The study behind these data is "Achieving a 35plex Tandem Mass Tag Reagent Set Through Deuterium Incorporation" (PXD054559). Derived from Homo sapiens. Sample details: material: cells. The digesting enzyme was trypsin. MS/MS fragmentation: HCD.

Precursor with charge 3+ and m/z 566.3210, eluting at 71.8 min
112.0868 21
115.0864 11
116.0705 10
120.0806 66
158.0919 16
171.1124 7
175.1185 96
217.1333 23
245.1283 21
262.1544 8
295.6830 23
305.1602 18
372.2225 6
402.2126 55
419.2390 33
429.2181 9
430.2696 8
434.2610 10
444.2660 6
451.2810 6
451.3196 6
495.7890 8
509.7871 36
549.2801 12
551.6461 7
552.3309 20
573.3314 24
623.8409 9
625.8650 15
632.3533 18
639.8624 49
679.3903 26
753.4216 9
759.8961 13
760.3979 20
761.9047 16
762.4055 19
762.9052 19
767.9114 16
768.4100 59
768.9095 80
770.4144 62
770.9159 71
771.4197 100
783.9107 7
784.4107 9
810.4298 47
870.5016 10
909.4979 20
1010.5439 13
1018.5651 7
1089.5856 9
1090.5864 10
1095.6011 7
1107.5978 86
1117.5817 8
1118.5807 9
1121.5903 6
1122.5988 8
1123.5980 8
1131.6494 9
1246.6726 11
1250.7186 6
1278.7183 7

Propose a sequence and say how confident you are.
(+304.21)-ERPTVMLFPFR (almost certain, 99%)

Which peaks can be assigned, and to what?
mz,ion
175.1185,y1
1107.5978,y9
120.0806,F immonium
402.2126,y3-NH3
639.8624,b8²⁺
810.4298,y6
509.7871,b6²⁺
419.2390,y3
679.3903,y5
573.3314,b2-NH3
295.6830,b2²⁺
217.1333,internal FP-CO
112.0868,R-NH3 immonium
245.1283,internal FP
909.4979,y7
632.3533,y10²⁺
305.1602,y2-NH3
158.0919,y1-NH3
1010.5439,y8
549.2801,y4-NH3
1246.6726,y10-NH3
1090.5864,y9-H2O+i
870.5016,b5-NH3
1089.5856,y9-H2O
429.2181,internal PTVM
623.8409,y10-NH3²⁺
1131.6494,b7
1018.5651,b6
1278.7183,b8
1250.7186,a8
444.2660,b5²⁺

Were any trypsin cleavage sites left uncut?
Missed sites: 0.

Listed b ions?
b2, b5, b6, b7 and b8.

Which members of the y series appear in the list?
y1, y3, y5, y6, y7, y8, y9 and y10.

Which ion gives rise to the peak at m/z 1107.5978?
Assignment for m/z 1107.5978: y9, i.e. the last 9 residues (PTVMLFPFR), charge 1+.